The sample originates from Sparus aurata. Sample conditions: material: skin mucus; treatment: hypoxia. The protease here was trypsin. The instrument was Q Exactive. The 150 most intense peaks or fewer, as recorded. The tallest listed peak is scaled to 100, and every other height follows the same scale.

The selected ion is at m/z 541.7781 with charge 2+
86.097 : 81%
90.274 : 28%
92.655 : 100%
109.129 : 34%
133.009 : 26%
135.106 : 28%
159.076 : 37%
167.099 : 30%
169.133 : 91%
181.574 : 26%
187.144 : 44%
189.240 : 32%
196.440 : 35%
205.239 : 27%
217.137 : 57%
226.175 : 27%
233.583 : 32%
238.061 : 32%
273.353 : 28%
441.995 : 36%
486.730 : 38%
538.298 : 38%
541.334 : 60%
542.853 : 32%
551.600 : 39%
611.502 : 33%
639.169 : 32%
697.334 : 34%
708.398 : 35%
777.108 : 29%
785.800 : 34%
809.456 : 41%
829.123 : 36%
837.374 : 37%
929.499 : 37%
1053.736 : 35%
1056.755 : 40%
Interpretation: TGDTGIYISR (highly likely)
Modified residues: none
Elemental formula: C46H75N13O17
Share of listed intensity explained: 16%
Bonds covered: 4 of 9
From protein: Protein scribble homolog (SCRIB, A0A671XTK5)
Location: 882-891
Protein's organism: Sparus aurata
Precursor neutral mass: 1081.542 Da
Order not fixed by the main ion series: T1-G2, G5-I6, Y7-R10
Annotation:
m/z 86.10: imm. L/I
m/z 809.46: y7
m/z 538.30: y4
m/z 159.08: b2
m/z 708.40: y6